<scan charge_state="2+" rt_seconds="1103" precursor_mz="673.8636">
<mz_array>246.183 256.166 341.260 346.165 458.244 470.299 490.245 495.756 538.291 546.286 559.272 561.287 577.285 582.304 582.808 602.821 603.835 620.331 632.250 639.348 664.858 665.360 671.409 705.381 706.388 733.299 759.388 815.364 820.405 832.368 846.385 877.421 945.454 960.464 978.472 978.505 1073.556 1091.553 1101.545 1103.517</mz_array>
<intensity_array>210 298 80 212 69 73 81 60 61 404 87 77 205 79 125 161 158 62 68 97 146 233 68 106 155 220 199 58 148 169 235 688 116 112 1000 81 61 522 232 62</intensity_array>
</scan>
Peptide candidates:
- AAILTGDKSEDVK (high)
Chemical formula: C57H99N15O22 | Theoretical neutral mass: 1345.7089 Da | Matched intensity: 65% | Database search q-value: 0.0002 | Residues whose order the peaks leave open: E10-D11, V12-K13
Explained peaks: 246.183 (y2) | 490.245 (y4) | 577.285 (y5) | 705.381 (y6) | 820.405 (y7) | 877.421 (y8) | 978.472 (y9) | 1091.553 (y10) | 546.286 (y10^2) | 602.821 (y11^2) | 256.166 (b3) | 470.299 (b5) | 1101.545 (b11) | 559.272 (y5-H2O) | 960.464 (y9-H2O) | 1073.556 (y10-H2O) | 664.858 (p-H2O^2) | 665.360 (p-NH3^2)

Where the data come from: The sample analysed here came from Adineta vaga. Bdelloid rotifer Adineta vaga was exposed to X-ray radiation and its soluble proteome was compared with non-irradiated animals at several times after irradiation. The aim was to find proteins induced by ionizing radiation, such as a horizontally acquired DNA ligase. Sample conditions: material: whole animal soluble protein extract. The proteins underwent trypsin digestion. The data come from timsTOF Pro.